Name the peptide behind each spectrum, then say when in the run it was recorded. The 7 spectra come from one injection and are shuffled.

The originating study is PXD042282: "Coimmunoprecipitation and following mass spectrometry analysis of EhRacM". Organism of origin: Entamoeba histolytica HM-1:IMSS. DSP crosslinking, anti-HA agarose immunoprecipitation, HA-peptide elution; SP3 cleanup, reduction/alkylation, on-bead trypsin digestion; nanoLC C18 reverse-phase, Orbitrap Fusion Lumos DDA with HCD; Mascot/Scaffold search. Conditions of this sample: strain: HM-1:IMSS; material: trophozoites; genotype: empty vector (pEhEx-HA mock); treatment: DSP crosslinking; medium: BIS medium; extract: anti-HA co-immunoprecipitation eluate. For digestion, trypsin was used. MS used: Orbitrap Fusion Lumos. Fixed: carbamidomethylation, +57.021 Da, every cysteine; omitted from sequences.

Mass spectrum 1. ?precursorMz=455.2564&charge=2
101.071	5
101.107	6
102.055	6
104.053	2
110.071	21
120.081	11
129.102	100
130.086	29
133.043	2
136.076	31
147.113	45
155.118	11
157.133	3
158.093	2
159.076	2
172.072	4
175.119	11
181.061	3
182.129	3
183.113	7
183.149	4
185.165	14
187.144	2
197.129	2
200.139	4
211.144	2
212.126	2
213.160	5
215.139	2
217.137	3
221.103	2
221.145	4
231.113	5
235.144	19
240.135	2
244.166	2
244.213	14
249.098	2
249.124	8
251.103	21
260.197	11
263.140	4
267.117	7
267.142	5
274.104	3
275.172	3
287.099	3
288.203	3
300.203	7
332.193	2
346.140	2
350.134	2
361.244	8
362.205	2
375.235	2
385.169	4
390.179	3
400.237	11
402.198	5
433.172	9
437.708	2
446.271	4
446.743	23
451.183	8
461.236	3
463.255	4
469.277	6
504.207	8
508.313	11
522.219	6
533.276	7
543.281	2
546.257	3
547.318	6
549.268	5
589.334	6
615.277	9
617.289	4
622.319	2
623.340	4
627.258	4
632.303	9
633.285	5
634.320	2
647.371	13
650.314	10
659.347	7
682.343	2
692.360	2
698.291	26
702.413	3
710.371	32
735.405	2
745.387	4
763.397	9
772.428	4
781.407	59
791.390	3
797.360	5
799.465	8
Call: KASDFTIK, probability 0.99
Ion assignments: {"y1": 147.113, "y2": 260.197, "y3": 361.244, "y4": 508.313, "y5": 623.340, "y6": 710.371, "y7": 781.407, "b2": 200.139, "b4": 402.198, "b5": 549.268, "b6": 650.314, "b7": 763.397, "y1-H2O": 129.102, "y1-NH3": 130.086, "y6-H2O": 692.360, "b2-H2O": 182.129, "b2-NH3": 183.113, "b4-NH3": 385.169, "b6-H2O": 632.303, "b6-NH3": 633.285, "b7-H2O": 745.387, "a1": 101.107, "a6": 622.319, "a7": 735.405, "precursor-NH3(2+)": 446.743, "internal ASD": 274.104, "internal SDF": 350.134, "internal FTI": 362.205, "internal SDFT": 451.183, "immonium F": 120.081}
Apparently also in the isolation window: DYNGDPIKEGGAK, 3+, precursor 455.22. Ions: y3 275.172, y4 332.193, y5 461.236, y6 589.334, y7 702.413, y8 799.465
tR = 31.6 min

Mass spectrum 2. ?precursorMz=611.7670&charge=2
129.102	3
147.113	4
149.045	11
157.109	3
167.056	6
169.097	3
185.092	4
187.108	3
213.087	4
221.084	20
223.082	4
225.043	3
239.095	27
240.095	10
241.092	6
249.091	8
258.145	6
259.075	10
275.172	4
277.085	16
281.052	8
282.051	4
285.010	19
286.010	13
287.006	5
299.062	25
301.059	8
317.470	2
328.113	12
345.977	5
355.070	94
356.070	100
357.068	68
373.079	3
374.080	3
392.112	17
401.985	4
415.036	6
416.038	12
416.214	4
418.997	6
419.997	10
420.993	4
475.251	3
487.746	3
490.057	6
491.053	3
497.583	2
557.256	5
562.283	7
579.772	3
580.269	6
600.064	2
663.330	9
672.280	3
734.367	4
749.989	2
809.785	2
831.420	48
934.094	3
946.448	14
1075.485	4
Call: M[+15.9949]EDPATSAEQK, probability 0.99
Ion assignments: {"y1": 147.113, "y2": 275.172, "y4": 475.251, "y5": 562.283, "y6": 663.330, "y7": 734.367, "y8": 831.420, "y8(2+)": 416.214, "y9": 946.448, "y10": 1075.485, "b2": 277.085, "b3": 392.112, "y1-H2O": 129.102, "y2-NH3": 258.145, "b2-CH4SO": 213.087, "b2-H2O": 259.075, "b3-CH4SO": 328.113, "a2": 249.091, "internal PATSAE": 557.256}
tR = 22.0 min

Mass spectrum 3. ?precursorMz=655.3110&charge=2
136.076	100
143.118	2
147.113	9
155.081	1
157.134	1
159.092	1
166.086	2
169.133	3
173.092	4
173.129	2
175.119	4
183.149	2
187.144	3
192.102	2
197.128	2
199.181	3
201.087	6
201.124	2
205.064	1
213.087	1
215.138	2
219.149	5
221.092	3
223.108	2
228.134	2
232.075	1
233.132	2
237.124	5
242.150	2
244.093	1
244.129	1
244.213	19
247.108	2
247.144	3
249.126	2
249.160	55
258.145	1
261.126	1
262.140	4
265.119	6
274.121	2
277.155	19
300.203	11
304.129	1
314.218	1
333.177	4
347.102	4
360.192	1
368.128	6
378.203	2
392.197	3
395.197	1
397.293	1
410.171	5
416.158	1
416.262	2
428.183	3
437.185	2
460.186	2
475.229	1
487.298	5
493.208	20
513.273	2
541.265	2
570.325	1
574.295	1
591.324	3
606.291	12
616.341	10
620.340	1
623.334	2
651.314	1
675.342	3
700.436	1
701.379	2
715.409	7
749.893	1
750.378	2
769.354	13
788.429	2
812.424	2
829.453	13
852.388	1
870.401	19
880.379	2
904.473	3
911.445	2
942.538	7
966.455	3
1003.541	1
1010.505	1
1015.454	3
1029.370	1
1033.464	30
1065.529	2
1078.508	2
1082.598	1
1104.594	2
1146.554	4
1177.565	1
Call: YLYTYICADK, probability 0.99
Ion assignments: {"y1": 147.113, "y2": 262.140, "y3": 333.177, "y4": 493.208, "y5": 606.291, "y6": 769.354, "y7": 870.401, "y8": 1033.464, "y9": 1146.554, "b2": 277.155, "b4": 541.265, "y2-H2O": 244.129, "y7-H2O": 852.388, "y8-H2O": 1015.454, "a2": 249.160, "a4": 513.273, "internal CA": 232.075, "internal YT-CO": 237.124, "internal YT-H2O": 247.108, "internal YT": 265.119, "internal IC": 274.121, "internal CAD": 347.102, "internal LYT-H2O": 360.192, "internal LYT": 378.203, "internal YTY-H2O": 410.171, "internal YTY": 428.183, "internal YIC": 437.185, "internal ICAD": 460.186, "immonium Y": 136.076}
tR = 58.1 min

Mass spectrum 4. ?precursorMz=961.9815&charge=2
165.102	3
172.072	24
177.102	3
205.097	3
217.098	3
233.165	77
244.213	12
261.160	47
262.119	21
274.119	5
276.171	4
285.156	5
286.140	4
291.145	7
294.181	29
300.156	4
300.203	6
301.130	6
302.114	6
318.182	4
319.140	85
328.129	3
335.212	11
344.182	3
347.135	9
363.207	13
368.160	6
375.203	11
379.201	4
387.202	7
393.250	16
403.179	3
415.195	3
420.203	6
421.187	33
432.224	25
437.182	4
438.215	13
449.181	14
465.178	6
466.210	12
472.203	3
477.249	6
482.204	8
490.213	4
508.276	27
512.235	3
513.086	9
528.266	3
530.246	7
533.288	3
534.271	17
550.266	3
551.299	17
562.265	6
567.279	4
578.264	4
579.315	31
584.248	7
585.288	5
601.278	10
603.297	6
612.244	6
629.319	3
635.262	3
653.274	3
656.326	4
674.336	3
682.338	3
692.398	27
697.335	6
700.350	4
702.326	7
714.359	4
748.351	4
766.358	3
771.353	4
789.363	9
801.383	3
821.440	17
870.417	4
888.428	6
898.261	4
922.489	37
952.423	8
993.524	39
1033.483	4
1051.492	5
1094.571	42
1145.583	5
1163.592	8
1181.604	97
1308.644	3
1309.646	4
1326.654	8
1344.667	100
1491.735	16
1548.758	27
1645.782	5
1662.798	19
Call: IFNGFYSTATELADVFK, probability 0.99
Ion assignments: {"y2": 294.181, "y3": 393.250, "y4": 508.276, "y5": 579.315, "y6": 692.398, "y7": 821.440, "y8": 922.489, "y9": 993.524, "y10": 1094.571, "y11": 1181.604, "y13": 1491.735, "y14": 1548.758, "y15": 1662.798, "b2": 261.160, "b3": 375.203, "b4": 432.224, "y2-H2O": 276.171, "y11-H2O": 1163.592, "y15-NH3": 1645.782, "b4-NH3": 415.195, "b5-NH3": 562.265, "a2": 233.165, "internal NG": 172.072, "internal GF-CO": 177.102, "internal GF": 205.097, "internal FN": 262.119, "internal ADV": 286.140, "internal LAD": 300.156, "internal FNG": 319.140, "internal TEL": 344.182, "internal GFY": 368.160, "internal FNGF": 466.210, "internal NGFY": 482.204}
tR = 89.0 min

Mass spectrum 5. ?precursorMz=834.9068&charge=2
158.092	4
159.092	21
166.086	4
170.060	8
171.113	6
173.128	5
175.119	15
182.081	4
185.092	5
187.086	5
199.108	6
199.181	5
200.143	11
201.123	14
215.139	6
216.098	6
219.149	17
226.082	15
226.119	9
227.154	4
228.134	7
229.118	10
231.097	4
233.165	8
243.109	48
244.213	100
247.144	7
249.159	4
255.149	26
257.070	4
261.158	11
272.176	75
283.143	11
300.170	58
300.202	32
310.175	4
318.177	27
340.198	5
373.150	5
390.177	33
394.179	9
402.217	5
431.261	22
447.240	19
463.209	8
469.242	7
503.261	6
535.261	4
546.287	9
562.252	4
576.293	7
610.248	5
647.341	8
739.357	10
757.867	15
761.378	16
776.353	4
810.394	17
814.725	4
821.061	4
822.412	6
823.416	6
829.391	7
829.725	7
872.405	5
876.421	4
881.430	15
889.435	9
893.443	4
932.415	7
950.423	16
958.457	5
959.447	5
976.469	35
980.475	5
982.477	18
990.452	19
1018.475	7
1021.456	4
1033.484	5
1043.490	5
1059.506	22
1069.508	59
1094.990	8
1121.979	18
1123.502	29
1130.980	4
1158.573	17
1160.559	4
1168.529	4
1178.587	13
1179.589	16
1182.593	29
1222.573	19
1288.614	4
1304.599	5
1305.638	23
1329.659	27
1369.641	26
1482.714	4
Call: WLFVM[+15.9949]SQNTDIGNK, probability 0.99
Ion assignments: {"y2": 261.158, "y3": 318.177, "y4": 431.261, "y5": 546.287, "y6": 647.341, "y7": 761.378, "y8": 889.435, "y9": 976.469, "y10(2+)": 562.252, "y11": 1222.573, "y12": 1369.641, "y13": 1482.714, "b2": 300.170, "b3": 447.240, "y8-NH3": 872.405, "y9-H2O": 958.457, "y9-NH3": 959.447, "y10-CH4SO": 1059.506, "y11-CH4SO": 1158.573, "y12-CH4SO": 1305.638, "a2": 272.176, "internal FVM[+15.9949]": 394.179, "immonium W": 159.092}
Apparently also in the isolation window: VETGILKPGTIVQFAPSGVSSECK, 3+, precursor 835.44. Ions: b2 229.118, y5 610.248, y9 950.423, y10 1021.456, y11 1168.529
tR = 67.3 min

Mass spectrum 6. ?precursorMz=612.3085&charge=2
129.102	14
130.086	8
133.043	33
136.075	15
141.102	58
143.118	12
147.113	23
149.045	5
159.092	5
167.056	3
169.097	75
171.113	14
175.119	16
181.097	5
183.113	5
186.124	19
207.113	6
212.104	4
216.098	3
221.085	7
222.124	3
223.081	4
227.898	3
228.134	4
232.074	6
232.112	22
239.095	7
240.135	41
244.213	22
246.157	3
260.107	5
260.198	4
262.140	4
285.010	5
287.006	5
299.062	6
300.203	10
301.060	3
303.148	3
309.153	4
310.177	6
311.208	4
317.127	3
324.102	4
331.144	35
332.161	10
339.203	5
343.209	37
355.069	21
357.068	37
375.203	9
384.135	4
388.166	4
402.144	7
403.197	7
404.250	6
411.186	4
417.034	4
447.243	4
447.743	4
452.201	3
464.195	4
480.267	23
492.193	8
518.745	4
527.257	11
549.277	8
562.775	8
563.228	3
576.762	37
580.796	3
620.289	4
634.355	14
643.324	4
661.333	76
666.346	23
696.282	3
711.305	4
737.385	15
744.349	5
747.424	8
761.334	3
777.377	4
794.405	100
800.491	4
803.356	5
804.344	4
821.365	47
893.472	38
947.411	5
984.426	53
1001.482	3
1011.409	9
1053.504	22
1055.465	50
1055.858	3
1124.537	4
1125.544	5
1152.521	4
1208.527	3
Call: VACVGAWHPAR, probability 0.99
Ion assignments: {"y1": 175.119, "y2": 246.157, "y3": 343.209, "y4": 480.267, "y5": 666.346, "y6": 737.385, "y7": 794.405, "y8": 893.472, "y8(2+)": 447.243, "y9": 1053.504, "y9(2+)": 527.257, "y10": 1124.537, "y10(2+)": 562.775, "b2": 171.113, "b3": 331.144, "b7": 744.349, "y7-NH3": 777.377, "y9-NH3(2+)": 518.745, "a2": 143.118, "a3": 303.148, "internal VGA": 228.134, "internal CVG": 317.127, "internal ACVG": 388.166, "internal GAWH": 452.201, "immonium C(cam)": 133.043, "immonium W": 159.092, "y8(2+) M+1": 447.743, "y10 M+1": 1125.544}
Apparently also in the isolation window: APAYCPCGSIK, 2+, precursor 612.28. Ions: y1 147.113, b2 169.097, b3 240.135, y2 260.198, b4 403.197, y4 404.250, b5 563.228, y6 661.333, y7 821.365, y8 984.426, y9 1055.465, y10 1152.521
tR = 38.7 min

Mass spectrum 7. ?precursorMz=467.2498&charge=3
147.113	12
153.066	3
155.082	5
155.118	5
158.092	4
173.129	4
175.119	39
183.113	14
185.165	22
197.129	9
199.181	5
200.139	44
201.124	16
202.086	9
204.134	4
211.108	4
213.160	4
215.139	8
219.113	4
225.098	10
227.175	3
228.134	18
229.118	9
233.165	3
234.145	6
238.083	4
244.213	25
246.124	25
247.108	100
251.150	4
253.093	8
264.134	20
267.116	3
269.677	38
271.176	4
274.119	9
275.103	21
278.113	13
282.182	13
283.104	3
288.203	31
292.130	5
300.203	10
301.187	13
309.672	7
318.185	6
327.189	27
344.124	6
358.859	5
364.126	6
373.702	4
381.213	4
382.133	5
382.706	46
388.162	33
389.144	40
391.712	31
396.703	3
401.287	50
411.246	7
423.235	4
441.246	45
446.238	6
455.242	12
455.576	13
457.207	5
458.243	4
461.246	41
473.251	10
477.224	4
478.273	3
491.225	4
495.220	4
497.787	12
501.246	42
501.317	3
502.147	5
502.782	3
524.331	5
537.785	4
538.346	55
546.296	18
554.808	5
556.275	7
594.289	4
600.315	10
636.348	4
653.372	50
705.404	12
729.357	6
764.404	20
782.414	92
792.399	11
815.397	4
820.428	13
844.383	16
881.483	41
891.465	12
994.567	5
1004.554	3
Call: QYNLVEDHLLR, probability 0.99
Ion assignments: {"y1": 175.119, "y2": 288.203, "y3": 401.287, "y4": 538.346, "y4(2+)": 269.677, "y5": 653.372, "y5(2+)": 327.189, "y6": 782.414, "y6(2+)": 391.712, "y7": 881.483, "y7(2+)": 441.246, "y8": 994.567, "y8(2+)": 497.787, "y9(2+)": 554.808, "b2": 292.130, "y1-NH3": 158.092, "y2-NH3": 271.176, "y5-H2O(2+)": 318.185, "y6-H2O": 764.404, "y6-H2O(2+)": 382.706, "y9-NH3(2+)": 546.296, "b2-H2O": 274.119, "b2-NH3": 275.103, "b3-H2O": 388.162, "b3-NH3": 389.144, "b4-H2O": 501.246, "b5-H2O": 600.315, "b6-H2O": 729.357, "b7-H2O": 844.383, "b8-H2O(2+)": 491.225, "a2": 264.134, "precursor-H2O(3+)": 461.246, "internal LV-CO": 185.165, "internal LL-CO": 199.181, "internal NL-CO": 200.139, "internal VE-CO": 201.124, "internal VE-H2O": 211.108, "internal LV": 213.160, "internal DH-CO": 225.098, "internal LL": 227.175, "internal NL": 228.134, "internal VE": 229.118, "internal HL": 251.150, "internal DH": 253.093, "internal YN": 278.113, "internal EDH-H2O": 364.126, "internal EDH": 382.133, "internal EDHL": 495.220}
tR = 57.7 min